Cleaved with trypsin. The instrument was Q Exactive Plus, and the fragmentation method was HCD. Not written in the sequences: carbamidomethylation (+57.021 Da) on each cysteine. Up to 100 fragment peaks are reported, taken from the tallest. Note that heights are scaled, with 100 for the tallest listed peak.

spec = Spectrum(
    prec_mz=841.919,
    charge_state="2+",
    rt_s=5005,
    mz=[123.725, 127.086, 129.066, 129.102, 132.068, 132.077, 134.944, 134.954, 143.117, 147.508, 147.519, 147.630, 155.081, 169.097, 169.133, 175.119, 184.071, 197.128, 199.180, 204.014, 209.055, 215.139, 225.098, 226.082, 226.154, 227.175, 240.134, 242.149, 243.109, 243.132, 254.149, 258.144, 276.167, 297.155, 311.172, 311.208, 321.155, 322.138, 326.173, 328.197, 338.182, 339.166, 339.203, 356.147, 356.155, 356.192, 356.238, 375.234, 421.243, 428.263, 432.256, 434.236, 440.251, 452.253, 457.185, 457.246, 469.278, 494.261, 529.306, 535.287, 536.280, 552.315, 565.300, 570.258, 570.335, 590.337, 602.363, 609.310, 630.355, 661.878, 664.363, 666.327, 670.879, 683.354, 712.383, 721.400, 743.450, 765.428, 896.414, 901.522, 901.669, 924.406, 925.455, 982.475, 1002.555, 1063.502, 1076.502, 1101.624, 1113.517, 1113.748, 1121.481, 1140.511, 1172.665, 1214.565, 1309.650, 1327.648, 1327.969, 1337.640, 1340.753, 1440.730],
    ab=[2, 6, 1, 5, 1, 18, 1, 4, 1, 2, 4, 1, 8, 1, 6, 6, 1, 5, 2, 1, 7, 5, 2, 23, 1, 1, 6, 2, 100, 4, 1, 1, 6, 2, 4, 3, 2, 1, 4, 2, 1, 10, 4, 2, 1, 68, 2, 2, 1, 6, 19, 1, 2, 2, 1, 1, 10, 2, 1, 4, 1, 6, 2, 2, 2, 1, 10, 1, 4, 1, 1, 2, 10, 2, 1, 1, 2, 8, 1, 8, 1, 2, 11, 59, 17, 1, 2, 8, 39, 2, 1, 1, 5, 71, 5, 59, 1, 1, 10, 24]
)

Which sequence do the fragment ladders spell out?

With m/z 841.919 and charge 2+, the precursor has a neutral mass of 1681.823 Da.

y ladder, read from the C-terminal end, beginning with water plus a proton (19.018):
y1 175.119: +156.101 = R
y2 276.167: +101.048 = T
y3 375.234: +99.067 = V
y4 432.256: +57.022 = G
y6 602.363: +170.107 = a gap (could be A + V, or G + L/I, in either order)
y7 765.428: +163.065 = Y
y8 925.455: +160.027 = C(+57.02)
y9 982.475: +57.020 = G
y10 1113.517: +131.042 = M
y11 1214.565: +101.048 = T
y12 1327.648: +113.083 = L/I
y13 1440.730: +113.082 = L/I
Last y ion to whole peptide (MH+): 242.10 = a gap (could be N + Q, in either order)

Reading the b ions from the N-terminus, with a proton (1.007) as the start:
b2 243.109: +242.102 = a gap (could be N + Q, in either order)
b3 356.192: +113.083 = L/I
b4 469.278: +113.086 = L/I

These singly charged ions give only part of the sequence: (242.102 Da)LLTMGCY(170.107 Da)GVTR. L is written for L/I.

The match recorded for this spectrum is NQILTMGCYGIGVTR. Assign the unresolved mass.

The gap of 242.102 is NQ, calculated 242.102.
The gap of 170.107 is GI, calculated 170.106.
Total: 1681.828 Da calculated, 1681.823 Da from the precursor.

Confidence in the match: confident, 99%
Peaks accounted for:
y1 175.119
int. LT-H2O 197.128
int. IL-CO 199.180
int. LT 215.139
b2-H2O 225.098
b2-NH3 226.082
int. IL 227.175
int. GVT-H2O 240.134
int. QI 242.149
b2 243.109
int. GVT 258.144
y2 276.167
a3 328.197
b3-H2O 338.182
b3-NH3 339.166
b3 356.192
y3 375.234
y4 432.256
b4-NH3 452.253
b4 469.278
b5-H2O 552.315
y6 602.363
b6-H2O 683.354
y7 765.428
y8 925.455
y9 982.475
y10 1113.517
b10-NH3 1121.481
y11 1214.565
y12-H2O 1309.650
y12 1327.648
y13 1440.730
Likely co-fragmented peptide: ELTPAAVTGTLTTPVGR/2 at m/z 842.47, with b2 243.132, y4 428.263, y5 529.306, y6 630.355, y10 1002.555, y11 1101.624, y12 1172.665, y14 1340.753